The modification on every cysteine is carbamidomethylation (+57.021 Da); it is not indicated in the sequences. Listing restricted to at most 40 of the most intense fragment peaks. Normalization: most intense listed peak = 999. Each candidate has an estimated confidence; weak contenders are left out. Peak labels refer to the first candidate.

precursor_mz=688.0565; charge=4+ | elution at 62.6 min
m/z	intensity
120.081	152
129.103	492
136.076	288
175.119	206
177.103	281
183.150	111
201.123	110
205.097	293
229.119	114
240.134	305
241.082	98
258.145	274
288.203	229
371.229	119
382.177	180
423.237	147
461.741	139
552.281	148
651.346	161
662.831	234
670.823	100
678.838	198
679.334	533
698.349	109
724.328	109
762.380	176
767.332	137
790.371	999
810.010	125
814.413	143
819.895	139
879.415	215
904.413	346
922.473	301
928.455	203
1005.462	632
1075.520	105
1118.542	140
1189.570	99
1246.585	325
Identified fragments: 120.081 = imm. F, 129.103 = y1-H2O, 177.103 = a2, 205.097 = b2, 879.415 = y15(2+)
Candidate: GFVEEEDGEGETHMAFSMRPHQTK (low)
Precursor neutral mass: 2748.197 Da
Likely also present: KGNFNYVEFTR, 2+, precursor 687.84. Ions: 175.119 = y1, 423.237 = y3, 552.281 = y4, 651.346 = y5, 814.413 = y6, 928.455 = y7, 1075.520 = y8, 1189.570 = y9, 1246.585 = y10

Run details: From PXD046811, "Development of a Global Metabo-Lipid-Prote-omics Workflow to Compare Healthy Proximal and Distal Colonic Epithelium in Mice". Sample from Mus musculus. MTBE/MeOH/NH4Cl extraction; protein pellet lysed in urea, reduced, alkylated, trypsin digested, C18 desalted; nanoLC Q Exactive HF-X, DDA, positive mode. Conditions of this sample: genotype: wild type; health: healthy. Digestion: trypsin. The instrument was Q Exactive HF-X, and the fragmentation method was HCD.